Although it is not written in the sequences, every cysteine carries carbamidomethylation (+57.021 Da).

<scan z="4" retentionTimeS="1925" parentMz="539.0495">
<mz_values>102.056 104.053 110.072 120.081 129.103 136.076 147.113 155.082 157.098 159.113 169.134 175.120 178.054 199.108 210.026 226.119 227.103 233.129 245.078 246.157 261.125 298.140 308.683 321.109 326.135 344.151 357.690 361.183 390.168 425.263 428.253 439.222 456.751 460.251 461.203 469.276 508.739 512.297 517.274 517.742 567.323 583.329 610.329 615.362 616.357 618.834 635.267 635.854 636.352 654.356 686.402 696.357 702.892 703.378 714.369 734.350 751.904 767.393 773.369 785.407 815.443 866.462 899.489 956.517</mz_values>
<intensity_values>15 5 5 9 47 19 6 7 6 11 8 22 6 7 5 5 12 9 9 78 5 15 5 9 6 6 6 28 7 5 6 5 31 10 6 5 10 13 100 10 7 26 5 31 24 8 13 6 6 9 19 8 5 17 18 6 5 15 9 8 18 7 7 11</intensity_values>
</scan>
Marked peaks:
  175.120 y1 +R
  246.157 y2 +A
  361.183 y3 +D
  460.251 y4 +V
  517.274 y5 +G
  703.378 y7 +SV
  899.489 y9 +PV
  956.517 y10 +G
  245.078 b2 +ED
  344.151 b3 +V
  714.369 b6 +LKE
  357.690 b6^2+
  785.407 b7 +A
  326.135 b3-18
  439.222 b4-18
  567.323 b5-18
  696.357 b6-18
  767.393 b7-18
  866.462 b8-18
  618.834 b12-18^2+
  102.056 a1
  129.103 int VG-28
  155.082 int GP
  157.098 int VG
  428.253 int KEAV
Best match: EDVLKEAVANKGPVSVGVDAR (confident, 99%)
Theoretical neutral mass: 2152.1488 Da
Precursor error: +9.3 ppm
Share of listed intensity explained: 53%
Protein: Cathepsin S (CTSS, P25774)
Position in protein: 235-255
Measured neutral mass: 2152.169 Da

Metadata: The sample is from Homo sapiens. Macrophage culture supernatants separated by size-exclusion centrifugation: 100 kDa retentate (extracellular vesicles) and 10 kDa-concentrated flow-through (rest-secretome); proteins digested and analysed by LC-MS/MS on a Q Exactive. Sample conditions: material: macrophage secretome; strain: primary macrophages; method: LC-MS/MS, Q Exactive. Protease used: trypsin. Frag. method: HCD.